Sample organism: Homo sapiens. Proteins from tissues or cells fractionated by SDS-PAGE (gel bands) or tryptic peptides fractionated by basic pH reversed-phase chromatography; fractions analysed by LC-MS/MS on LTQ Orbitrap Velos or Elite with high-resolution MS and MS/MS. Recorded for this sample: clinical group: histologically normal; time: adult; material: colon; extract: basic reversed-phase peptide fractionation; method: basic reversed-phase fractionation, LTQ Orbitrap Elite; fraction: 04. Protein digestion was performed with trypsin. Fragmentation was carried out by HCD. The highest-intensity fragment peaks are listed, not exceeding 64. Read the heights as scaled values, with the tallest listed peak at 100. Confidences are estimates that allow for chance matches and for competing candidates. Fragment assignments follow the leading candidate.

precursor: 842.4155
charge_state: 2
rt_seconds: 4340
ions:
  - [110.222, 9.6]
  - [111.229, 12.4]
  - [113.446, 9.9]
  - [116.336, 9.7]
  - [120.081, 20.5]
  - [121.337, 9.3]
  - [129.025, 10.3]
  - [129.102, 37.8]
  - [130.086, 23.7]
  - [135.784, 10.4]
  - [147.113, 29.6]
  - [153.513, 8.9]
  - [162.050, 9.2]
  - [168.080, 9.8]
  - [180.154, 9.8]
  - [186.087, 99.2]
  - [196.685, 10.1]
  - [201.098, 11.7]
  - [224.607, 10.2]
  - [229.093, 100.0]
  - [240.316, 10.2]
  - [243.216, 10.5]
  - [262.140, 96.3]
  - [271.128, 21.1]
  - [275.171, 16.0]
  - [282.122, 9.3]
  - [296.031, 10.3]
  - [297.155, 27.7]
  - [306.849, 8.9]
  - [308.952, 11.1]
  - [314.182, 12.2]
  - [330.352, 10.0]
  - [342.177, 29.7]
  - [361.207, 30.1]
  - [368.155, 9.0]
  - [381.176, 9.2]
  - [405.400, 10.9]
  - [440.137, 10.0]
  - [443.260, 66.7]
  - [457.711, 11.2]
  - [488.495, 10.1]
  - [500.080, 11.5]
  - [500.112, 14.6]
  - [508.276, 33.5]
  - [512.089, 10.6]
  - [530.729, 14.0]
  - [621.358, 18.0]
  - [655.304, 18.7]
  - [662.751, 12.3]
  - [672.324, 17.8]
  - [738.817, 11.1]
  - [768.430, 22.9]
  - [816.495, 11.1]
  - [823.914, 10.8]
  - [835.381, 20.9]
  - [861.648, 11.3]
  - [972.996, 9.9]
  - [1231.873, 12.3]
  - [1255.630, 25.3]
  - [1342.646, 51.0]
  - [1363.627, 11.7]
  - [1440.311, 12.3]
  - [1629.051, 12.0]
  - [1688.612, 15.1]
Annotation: 147.113 is y1 +K, 262.140 is y2 +D, 361.207 is y3 +V, 508.276 is y4 +F, 621.358 is y5 +L, 768.430 is y6 +F, 1255.630 is y10, 1342.646 is y11 +S, 229.093 is b2 +[+43.0058]-GQ, 342.177 is b3 +L, 129.102 is y1-H2O, 130.086 is y1-NH3, 201.098 is a2, 314.182 is a3, 120.081 is immonium F
Candidate: [+43.0058]-GQLSDDEKFLFVDK (confident)
Mass error: +0.8 ppm
Intensity explained: 43%
Cleavages seen: 9 of 13
Source protein: Myosin-11 (MYH11, P35749)
Stretches of unproven order: G1-Q2, D5-K8